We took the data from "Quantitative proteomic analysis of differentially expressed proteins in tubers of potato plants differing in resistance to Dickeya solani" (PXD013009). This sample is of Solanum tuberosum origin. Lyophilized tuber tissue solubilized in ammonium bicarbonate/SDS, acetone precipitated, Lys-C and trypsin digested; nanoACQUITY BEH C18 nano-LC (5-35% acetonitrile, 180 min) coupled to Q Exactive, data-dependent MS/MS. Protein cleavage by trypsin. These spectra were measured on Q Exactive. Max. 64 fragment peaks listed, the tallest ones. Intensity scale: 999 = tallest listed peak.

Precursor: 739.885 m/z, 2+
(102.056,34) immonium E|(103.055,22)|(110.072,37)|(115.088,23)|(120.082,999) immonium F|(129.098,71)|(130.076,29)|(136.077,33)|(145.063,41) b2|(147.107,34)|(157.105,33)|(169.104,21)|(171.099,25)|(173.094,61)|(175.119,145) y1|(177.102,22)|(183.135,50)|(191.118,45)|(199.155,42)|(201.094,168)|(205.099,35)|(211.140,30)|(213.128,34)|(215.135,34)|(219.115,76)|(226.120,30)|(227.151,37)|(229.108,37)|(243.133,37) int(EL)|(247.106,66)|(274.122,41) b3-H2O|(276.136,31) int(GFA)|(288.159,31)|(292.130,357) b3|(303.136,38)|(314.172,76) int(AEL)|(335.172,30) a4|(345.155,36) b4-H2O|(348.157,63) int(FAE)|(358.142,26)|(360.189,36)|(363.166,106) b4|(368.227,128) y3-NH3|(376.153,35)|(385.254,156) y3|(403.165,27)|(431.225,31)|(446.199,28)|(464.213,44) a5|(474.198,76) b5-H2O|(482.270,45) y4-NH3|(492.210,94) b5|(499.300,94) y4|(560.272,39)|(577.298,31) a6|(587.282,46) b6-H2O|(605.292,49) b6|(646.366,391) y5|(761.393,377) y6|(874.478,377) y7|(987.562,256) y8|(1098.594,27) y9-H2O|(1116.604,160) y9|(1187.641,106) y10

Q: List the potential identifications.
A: SGFAELIDFNPIR
P(correct): 0.99